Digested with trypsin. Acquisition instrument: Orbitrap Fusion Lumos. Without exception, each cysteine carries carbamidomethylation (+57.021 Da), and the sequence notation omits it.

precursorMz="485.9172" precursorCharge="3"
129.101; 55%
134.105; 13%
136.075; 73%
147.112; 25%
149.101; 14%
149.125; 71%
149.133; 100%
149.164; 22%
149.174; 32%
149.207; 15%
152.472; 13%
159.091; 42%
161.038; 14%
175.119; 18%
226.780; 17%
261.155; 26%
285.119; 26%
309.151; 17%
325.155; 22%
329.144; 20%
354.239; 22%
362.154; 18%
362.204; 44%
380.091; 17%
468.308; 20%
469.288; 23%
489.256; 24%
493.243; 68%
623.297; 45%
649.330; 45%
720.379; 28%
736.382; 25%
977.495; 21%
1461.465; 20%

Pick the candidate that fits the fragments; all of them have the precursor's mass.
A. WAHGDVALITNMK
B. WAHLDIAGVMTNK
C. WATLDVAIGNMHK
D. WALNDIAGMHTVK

The answer is WAHLDIAGVMTNK, option B.

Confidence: very strong, 99%
Fragment ions: y1 = 147.112, y2 = 261.155, y3 = 362.204, y4 = 493.243, y6 = 649.330, y7 = 720.379, b5 = 623.297, b6 = 736.382, y1-H2O = 129.101, imm W = 159.091